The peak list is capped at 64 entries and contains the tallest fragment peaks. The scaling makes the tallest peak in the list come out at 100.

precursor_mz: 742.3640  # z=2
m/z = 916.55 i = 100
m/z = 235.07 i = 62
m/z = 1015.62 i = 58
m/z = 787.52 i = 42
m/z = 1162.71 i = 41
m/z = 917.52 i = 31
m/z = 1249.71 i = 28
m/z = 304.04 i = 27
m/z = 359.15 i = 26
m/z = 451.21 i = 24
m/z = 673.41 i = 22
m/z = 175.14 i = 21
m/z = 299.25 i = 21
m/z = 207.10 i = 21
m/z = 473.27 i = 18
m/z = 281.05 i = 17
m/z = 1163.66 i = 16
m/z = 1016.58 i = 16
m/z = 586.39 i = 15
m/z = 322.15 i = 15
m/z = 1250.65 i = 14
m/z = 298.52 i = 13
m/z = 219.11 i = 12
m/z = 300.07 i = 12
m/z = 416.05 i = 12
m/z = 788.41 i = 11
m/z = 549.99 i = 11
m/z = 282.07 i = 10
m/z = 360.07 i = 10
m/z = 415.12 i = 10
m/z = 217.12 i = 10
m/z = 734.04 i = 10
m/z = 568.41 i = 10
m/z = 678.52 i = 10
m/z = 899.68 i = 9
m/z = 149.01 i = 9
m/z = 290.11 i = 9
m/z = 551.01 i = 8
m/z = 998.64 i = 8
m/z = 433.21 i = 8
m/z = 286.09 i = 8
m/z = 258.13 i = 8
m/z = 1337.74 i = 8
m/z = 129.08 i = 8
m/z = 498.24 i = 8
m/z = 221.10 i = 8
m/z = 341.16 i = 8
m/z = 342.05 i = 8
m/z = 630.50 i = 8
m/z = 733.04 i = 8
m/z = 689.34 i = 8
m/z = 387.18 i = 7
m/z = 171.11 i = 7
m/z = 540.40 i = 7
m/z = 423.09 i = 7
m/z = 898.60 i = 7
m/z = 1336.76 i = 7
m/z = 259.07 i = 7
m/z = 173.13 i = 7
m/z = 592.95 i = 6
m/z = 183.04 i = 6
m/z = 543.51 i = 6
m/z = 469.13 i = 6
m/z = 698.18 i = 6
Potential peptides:
* M(ox)SSFVENSINAIR (confidence 99%)
Modified residues: oxidation on M1
Chemical formula: C62H102N18O22S
Intensity explained: 67%
Bond coverage: 11 of 12
Organism: Ruminiclostridium cellulolyticum
Neutral mass: 1482.713 Da
Order not fixed by the main ion series: A11-I12
Fragment assignments: y_1 = 175.14, a_2 = 207.10, b_2-H2O = 217.12, b_2 = 235.07, b_3-H2O = 304.04, b_3 = 322.15, y_3-H2O = 341.16, y_3 = 359.15, b_4-H2O = 451.21, b_4 = 469.13, y_4 = 473.27, a_5 = 540.40, y_5-H2O or b_5 = 568.41, y_5 = 586.39, y_6 = 673.41, y_7 = 787.52, y_7 13C = 788.41, y_8-H2O = 898.60, y_8 = 916.55, y_8 13C = 917.52, y_9-NH3 = 998.64, y_9 = 1015.62, y_9 13C = 1016.58, y_10 = 1162.71, y_10 13C = 1163.66, y_11 = 1249.71, y_11 13C = 1250.65, y_12 = 1336.76

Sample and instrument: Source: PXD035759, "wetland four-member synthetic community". Enzymatic digestion was performed using trypsin. The measurements used LTQ Orbitrap Elite as the mass spectrometer and HCD for fragmentation. Fragment tolerance: 0.5 m/z.